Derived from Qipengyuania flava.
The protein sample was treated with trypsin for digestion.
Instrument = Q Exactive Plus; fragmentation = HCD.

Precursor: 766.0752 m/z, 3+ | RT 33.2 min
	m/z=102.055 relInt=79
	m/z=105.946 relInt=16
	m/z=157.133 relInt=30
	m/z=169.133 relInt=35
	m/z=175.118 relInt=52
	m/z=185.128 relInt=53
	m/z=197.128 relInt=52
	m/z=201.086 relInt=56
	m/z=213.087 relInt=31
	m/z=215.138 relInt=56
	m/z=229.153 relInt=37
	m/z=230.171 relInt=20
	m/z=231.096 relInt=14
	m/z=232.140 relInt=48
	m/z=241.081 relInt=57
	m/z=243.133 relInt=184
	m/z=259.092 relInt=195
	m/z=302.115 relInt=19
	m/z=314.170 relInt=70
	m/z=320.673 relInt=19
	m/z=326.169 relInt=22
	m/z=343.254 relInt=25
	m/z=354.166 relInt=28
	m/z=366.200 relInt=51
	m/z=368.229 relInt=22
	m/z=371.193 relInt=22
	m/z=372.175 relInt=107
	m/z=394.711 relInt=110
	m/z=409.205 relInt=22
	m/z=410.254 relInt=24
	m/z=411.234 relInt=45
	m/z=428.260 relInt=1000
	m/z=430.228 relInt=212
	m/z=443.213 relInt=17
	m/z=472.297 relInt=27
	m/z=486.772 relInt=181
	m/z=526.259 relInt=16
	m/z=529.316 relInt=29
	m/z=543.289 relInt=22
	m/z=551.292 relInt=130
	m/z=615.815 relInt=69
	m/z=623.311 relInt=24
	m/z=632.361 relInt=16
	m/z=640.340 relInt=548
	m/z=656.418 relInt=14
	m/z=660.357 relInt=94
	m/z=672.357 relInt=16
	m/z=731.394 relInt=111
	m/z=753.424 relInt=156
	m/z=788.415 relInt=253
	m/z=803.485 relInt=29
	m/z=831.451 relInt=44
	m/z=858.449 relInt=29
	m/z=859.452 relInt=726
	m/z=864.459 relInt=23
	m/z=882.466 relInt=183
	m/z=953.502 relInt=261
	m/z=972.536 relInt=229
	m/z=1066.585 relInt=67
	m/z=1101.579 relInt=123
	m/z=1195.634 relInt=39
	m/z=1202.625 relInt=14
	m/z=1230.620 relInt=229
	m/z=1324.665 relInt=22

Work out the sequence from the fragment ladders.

Precursor record: m/z 766.0752 | charge 3+ | neutral mass 2295.204 Da.

y ladder, read from the C-terminal end, beginning with water plus a proton (19.018):
y1 175.118: +156.100 = R
y2 232.140: +57.022 = G
y4 428.260: +196.120 = a gap, perhaps P + V
y5 543.289: +115.029 = D
y6 640.340: +97.051 = P
y7 753.424: +113.084 = L/I
y8 882.466: +129.042 = E
y9 953.502: +71.036 = A
y10 1066.585: +113.083 = L/I
y11 1195.634: +129.049 = E
y12 1324.665: +129.031 = E
Remainder from the last y ion to MH+: 971.55 = residues not identified by this step

b fragments, read from the N-terminus, starting with one proton (1.007):
b1 343.254: +342.247 = L/I with the terminal +229.16
b2 472.297: +129.043 = E
b3 529.316: +57.019 = G
b4 660.357: +131.041 = M
b5 731.394: +71.037 = A
b6 788.415: +57.021 = G
b7 859.452: +71.037 = A
b8 972.536: +113.084 = L/I
b9 1101.579: +129.043 = E
b10 1230.620: +129.041 = E

Putting the steps together: (+229.16)-LEGMAGALEELAELPD[196.120 Da]GR. This is not a full sequence. Mass does not tell L from I, so L stands for either.

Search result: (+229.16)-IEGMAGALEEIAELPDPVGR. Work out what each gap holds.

196.120 = PV (calculated 196.121)
The whole peptide comes to 2295.198 Da, against 2295.204 measured.

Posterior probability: 0.99
Assigned peaks: E immonium 102.055, AL-CO internal 157.133, PV-CO internal 169.133, y1 175.118, AL internal 185.128, PV internal 197.128, AE internal 201.086, PD internal 213.087, LE-CO internal 215.138, whole tag 230.171, EE-CO internal 231.096, y2 232.140, EE-H2O internal 241.081, LE internal 243.133, EE internal 259.092, ALE internal 314.170, y6++ 320.673, LPD internal 326.169, b1 343.254, LEE-H2O internal 354.166, GALE internal 371.193, LEE internal 372.175, PDPV internal 409.205, y4-NH3 411.234, y4 428.260, ALEE internal 443.213, b2 472.297, y5-NH3 526.259, b3 529.316, y5 543.289, y6-NH3 623.311, a4 632.361, y6 640.340, b4 660.357, b5 731.394, y7 753.424, b6 788.415, a7 831.451, b7 859.452, y8-H2O 864.459, y8 882.466, y9 953.502, b8 972.536, y10 1066.585, b9 1101.579, y11 1195.634, a10 1202.625, b10 1230.620, y12 1324.665